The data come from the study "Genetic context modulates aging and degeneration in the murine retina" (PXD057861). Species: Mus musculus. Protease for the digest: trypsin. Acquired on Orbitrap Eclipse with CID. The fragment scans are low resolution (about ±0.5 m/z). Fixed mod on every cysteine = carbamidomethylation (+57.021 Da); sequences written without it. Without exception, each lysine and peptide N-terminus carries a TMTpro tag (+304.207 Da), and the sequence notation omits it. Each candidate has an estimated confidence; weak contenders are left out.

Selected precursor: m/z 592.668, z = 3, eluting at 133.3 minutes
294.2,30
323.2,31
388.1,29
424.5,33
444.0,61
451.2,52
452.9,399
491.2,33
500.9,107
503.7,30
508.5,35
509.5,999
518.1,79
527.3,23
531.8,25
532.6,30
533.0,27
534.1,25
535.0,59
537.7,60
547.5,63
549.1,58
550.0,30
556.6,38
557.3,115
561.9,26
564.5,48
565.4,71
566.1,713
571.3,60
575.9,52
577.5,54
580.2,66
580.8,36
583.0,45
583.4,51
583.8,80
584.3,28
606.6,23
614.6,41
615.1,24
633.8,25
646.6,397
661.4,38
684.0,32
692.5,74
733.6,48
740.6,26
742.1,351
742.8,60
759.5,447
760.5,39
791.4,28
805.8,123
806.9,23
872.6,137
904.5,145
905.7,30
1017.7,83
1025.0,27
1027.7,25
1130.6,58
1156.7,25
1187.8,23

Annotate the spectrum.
{"294.2": "y2", "452.9": "b5^2", "509.5": "b6^2", "547.5": "b2", "557.3": "b7-H2O^2 or b7-NH3^2", "566.1": "b7^2", "646.6": "y6", "661.4": "b3", "742.1": "b11^2", "759.5": "y7", "760.5": "y7 isotope", "805.8": "b12^2", "872.6": "y8", "904.5": "b5", "905.7": "b5 isotope", "1017.7": "b6", "1130.6": "b7", "1187.8": "b8"}

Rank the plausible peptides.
{"ELNNEILGPVVQF": "confident"}

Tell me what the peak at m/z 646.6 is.
That's y6 at m/z 646.6, in other words the last 6 residues (GPVVQF), charge 1+.